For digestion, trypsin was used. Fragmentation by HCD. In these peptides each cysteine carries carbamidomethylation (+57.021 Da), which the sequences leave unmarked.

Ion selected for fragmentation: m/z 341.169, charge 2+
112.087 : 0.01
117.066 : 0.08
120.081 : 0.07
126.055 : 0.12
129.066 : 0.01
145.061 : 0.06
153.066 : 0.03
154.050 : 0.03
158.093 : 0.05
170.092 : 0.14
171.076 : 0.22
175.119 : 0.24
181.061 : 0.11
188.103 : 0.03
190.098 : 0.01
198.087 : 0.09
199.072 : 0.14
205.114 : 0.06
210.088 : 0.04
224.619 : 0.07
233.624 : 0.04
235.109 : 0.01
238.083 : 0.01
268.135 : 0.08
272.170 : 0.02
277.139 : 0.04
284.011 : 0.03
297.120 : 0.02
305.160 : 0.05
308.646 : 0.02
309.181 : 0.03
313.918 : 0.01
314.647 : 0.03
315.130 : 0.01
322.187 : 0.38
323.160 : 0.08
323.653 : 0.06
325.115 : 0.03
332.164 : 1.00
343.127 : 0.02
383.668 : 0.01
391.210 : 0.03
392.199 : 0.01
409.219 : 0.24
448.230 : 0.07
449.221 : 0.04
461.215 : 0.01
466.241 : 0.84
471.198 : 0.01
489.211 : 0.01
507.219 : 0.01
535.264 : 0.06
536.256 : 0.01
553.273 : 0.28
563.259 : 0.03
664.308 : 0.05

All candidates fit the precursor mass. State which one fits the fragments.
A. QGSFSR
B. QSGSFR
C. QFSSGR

Answer: B
Matches among the b and y ions: 5 for A, 8 for B and 4 for C.

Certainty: very high
Identified fragments: 175.119 y1+, 322.187 y2+, 409.219 y3+, 466.241 y4+, 233.624 y4++, 553.273 y5+, 277.139 y5++, 507.219 b5+, 158.093 y1-NH3+, 305.160 y2-NH3+, 391.210 y3-H2O+, 448.230 y4-H2O+, 224.619 y4-H2O++, 535.264 y5-H2O+, 268.135 y5-H2O++, 198.087 b2-H2O+, 199.072 b2-NH3+, 343.127 b4-NH3+, 489.211 b5-H2O+, 188.103 a2+, 332.164 prec-H2O++, 117.066 internal SG-CO, 145.061 internal SG, 235.109 internal SF, 112.087 imm(R-NH3), 120.081 imm(F)